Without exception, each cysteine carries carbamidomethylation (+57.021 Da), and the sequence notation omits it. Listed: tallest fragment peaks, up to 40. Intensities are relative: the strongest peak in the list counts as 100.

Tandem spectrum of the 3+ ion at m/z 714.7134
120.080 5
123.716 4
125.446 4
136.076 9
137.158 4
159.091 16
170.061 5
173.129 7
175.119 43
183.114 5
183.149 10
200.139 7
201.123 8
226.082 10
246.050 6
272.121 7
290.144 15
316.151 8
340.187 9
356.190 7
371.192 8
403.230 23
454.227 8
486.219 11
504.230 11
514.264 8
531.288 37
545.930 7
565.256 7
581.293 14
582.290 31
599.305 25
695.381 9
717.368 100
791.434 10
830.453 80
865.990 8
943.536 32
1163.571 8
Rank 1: TSTVDLPIENQLLWQIDR with an M+1 precursor - highly likely
Molecular formula: C95H153N25O31
Matched intensity: 80%
Bond coverage: 8 of 17
Precursor neutral mass: 2141.118 Da (M+1 peak)
Order taken from the database: T1-D5, L6-Q11
Peaks accounted for:
175.12 y1 +R
290.14 y2 +D
403.23 y3 +I
531.29 y4 +Q
717.37 y5 +W
830.45 y6 +L
943.54 y7 +L
504.23 b5
514.26 y4-NH3
272.12 b3-H2O
371.19 b4-H2O
486.22 b5-H2O
599.31 b6-H2O
173.13 internal TV-CO
183.11 internal TV-H2O
201.12 internal TV
316.15 internal TVD
340.19 internal PIE
356.19 internal NQL
454.23 internal PIEN
582.29 internal PIENQ
159.09 imm W

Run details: Organism: Homo sapiens. Digested with trypsin. The spectra were recorded with HCD fragmentation.